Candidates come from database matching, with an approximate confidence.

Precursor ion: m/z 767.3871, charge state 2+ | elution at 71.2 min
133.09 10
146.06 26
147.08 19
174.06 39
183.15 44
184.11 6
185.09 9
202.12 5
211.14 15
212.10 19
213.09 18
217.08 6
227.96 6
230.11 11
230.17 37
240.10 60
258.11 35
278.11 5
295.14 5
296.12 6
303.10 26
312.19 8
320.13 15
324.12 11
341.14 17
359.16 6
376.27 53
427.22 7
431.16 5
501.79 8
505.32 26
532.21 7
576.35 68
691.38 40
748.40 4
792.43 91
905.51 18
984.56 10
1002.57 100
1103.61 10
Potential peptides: {"[Acetyl]-MEQTPITDAEK[TMT6plex]": 0.99}
PTMs: acetylation on the N-terminus and a TMT 6/10/11-plex tag on K11
Chemical formula: C62[13C]4H109N14[15N]O24S
Calculated mass: 1532.7595 Da
Bonds covered: 10 of 10
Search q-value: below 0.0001
Residues whose order the peaks leave open: none
Fragment ions: 146.06 [a1], 174.06 [b1], 183.15 [internal PI-CO], 202.12 [internal QT-CO], 211.14 [internal PI], 212.10 [internal QT-H2O], 217.08 [internal TD], 230.11 [internal QT], 230.17 [tag ion], 240.10 [internal EQ-H2O], 258.11 [internal EQ], 303.10 [b2], 312.19 [internal TPI], 341.14 [internal EQT-H2O], 359.16 [internal EQT], 376.27 [y1], 427.22 [internal PITD], 431.16 [b3], 501.79 [y7 2+], 505.32 [y2], 532.21 [b4], 576.35 [y3], 691.38 [y4], 792.43 [y5], 905.51 [y6], 984.56 [y7-H2O], 1002.57 [y7], 1103.61 [y8]

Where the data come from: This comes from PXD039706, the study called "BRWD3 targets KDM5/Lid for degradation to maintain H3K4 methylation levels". The sample was prepared from Drosophila melanogaster. Recorded for this sample: material: embryos; time: 18-24 h after egg laying; extract: anti-HA immunoprecipitation; mixed conditions: BRWD3-HA IP and Oregon-R control IP, 3 replicates each. Cleavage enzyme: trypsin. Instrument: Orbitrap Fusion (fragmentation by HCD).